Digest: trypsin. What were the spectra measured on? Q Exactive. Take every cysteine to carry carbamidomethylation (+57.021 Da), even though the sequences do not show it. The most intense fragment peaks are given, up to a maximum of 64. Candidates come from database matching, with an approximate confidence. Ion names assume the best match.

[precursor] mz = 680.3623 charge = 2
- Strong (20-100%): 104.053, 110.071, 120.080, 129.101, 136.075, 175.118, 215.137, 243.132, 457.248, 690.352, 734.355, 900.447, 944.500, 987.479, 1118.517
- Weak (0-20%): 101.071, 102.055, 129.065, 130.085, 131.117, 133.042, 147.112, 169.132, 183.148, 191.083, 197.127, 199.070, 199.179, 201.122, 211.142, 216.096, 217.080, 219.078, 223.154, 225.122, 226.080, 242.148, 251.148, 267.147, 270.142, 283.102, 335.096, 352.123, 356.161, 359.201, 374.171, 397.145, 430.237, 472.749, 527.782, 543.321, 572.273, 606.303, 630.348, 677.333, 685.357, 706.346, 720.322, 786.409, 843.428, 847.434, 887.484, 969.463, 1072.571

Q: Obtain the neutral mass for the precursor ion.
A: Evaluating 2 × (m/z − 1.00728) gives 1358.710 Da.

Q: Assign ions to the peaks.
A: 944.500 y(10)+ | 175.118 y(1)+ | 101.071 immonium Q | 359.201 y(3)+ | 630.348 y(6)+ | 270.142 b(3)-H2O+ | 430.237 y(4)+ | 1072.571 y(11)+ | 543.321 y(5)+ | 472.749 y(10)++ | 887.484 y(9)+ | 527.782 y(11)-H2O++

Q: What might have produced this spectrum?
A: SSLQGGSLSLAPSR
Conf.: 0.99

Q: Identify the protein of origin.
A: WAPL cohesin release factor (WAPL, A0A671Y506), residues 120 to 133.

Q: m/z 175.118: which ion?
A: m/z 175.118 corresponds to y(1)+, i.e. the last residue (R), charge 1+.

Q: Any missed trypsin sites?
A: Zero.

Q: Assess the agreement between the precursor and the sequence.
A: theoretical_mz=680.3650; error=-3.9 ppm.